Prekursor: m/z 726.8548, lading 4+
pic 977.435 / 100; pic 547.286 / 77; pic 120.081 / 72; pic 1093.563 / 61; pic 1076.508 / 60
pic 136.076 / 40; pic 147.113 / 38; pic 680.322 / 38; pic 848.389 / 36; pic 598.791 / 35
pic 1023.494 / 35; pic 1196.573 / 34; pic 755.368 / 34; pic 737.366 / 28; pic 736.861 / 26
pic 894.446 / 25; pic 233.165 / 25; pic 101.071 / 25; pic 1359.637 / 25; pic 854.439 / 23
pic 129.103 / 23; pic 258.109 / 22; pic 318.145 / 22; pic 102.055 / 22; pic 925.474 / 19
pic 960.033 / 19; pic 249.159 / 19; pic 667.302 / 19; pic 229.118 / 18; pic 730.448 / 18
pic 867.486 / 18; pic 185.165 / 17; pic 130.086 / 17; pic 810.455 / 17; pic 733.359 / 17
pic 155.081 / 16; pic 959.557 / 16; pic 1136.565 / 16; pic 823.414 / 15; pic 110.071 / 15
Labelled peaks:
101.071: Q immonium
102.055: E immonium
110.071: H immonium
120.081: F immonium
129.103: y1-H2O
130.086: y1-NH3
136.076: Y immonium
147.113: y1
229.118: int(EV)
258.109: int(QE)
547.286: y10 2+
598.791: y11 2+
667.302: b11 2+
680.322: y12 2+
733.359: b6
736.861: y13 2+
737.366: y13 2+ M+1
755.368: y6
848.389: b7
854.439: y7
925.474: y8
977.435: b8
1076.508: b9
1093.563: y10
1196.573: y11
1359.637: y12
Likeliest peptide: NSDRLFDEVQEVIYCPAAVHNDLEK
Probability correct: 99%
Close rivals: nothing close
Mods: none | Formula: C126H194N34O43S | Monoisotopic mass: 2903.3760 Da | Precursor mass error: +4.9 ppm | Matched intensity: 77% | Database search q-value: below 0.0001 | From protein: Secernin-3 (Scrn3, Q3TMH2) | Protein positions: 26-50 | Organism: Mus musculus

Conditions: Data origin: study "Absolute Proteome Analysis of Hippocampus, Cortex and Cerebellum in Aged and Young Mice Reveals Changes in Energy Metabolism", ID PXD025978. The sample comes from Mus musculus. Sample details: strain: C57BL/10J; extract: SDS lysate, MED FASP LysC and trypsin digest. Digestion enzyme: trypsin. Instrument: Q Exactive HF; fragmentation: HCD.